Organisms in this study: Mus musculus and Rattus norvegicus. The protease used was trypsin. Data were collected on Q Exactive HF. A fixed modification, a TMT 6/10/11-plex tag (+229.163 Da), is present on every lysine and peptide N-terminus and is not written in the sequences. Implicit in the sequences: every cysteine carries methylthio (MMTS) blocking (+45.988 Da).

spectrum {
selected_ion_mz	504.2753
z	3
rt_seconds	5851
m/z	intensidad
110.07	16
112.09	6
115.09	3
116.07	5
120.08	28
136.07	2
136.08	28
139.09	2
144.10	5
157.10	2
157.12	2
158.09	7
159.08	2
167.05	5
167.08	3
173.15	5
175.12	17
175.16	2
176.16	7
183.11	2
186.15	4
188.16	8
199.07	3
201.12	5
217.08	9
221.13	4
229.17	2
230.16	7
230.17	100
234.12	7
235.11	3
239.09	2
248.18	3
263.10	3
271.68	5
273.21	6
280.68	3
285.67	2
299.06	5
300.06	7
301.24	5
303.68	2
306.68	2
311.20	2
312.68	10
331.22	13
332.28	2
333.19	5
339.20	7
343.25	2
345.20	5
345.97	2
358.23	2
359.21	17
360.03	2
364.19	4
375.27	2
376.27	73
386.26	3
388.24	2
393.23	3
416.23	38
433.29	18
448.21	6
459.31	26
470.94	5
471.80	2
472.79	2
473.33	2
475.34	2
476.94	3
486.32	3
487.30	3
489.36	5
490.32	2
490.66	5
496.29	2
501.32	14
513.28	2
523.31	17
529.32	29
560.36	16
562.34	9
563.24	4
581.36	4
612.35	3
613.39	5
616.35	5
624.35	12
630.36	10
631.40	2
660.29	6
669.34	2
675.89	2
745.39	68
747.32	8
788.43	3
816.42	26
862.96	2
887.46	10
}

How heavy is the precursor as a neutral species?
It is 1509.804 Da, since (m/z − 1.00728) × 3 gives that value.

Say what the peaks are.
- 376.27: y1
- 523.31: y2
- 624.35: y3
- 312.68: y3 2+
- 359.21: b1
- 416.23: b2
- 529.32: b3
- 630.36: b4
- 745.39: b5
- 816.42: b6
- 887.46: b7
- 459.31: y2-CH4SO
- 560.36: y3-CH4SO
- 280.68: y3-CH4SO 2+
- 303.68: y3-H2O 2+
- 631.40: y4-CH4SO
- 339.20: y4-H2O 2+
- 612.35: b4-H2O
- 331.22: a1
- 388.24: a2
- 501.32: a3
- 788.43: a6
- 230.17: whole tag

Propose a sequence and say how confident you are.
EGITDAATM[Oxidation]K
Est. probability: 99%
Other possibilities: nothing close

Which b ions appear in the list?
b1, b2, b3, b4, b5, b6 and b7.